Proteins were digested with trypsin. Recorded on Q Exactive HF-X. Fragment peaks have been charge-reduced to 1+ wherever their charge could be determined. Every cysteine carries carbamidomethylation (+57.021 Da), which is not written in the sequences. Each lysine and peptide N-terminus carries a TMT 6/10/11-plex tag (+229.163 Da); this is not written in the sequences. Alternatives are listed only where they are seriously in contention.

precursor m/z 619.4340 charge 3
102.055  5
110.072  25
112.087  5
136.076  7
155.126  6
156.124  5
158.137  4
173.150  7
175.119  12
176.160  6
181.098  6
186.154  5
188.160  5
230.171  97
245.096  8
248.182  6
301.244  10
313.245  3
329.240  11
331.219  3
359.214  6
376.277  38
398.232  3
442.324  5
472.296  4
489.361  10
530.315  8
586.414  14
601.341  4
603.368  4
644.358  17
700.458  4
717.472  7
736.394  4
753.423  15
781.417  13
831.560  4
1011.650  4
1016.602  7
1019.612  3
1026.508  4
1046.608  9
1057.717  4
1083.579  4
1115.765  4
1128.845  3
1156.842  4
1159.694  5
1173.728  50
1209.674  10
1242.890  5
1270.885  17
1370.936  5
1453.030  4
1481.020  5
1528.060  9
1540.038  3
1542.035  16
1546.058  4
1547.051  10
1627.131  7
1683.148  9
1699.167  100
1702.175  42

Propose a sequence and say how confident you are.
- VLKKNPLK, probability 0.99

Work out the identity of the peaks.
cleaved tag	230.171
a1	301.244
b1	329.240
y1	376.277
b2	442.324
y2	489.361
y3	586.414
y4	700.458
y5	1057.717
a4	1128.845
b4	1156.842
a5	1242.890
b5	1270.885
a7	1453.030
b7	1481.020
y7	1528.060

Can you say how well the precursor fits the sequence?
The mass error is +0.4 ppm, as the calculated m/z is 619.4337.

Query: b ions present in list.
b1, b2, b4, b5 and b7.

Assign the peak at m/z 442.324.
The signal at m/z 442.324 is annotated b2: the first 2 residues (VL), charge 1+.

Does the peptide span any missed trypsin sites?
2 found, after K3 and K4.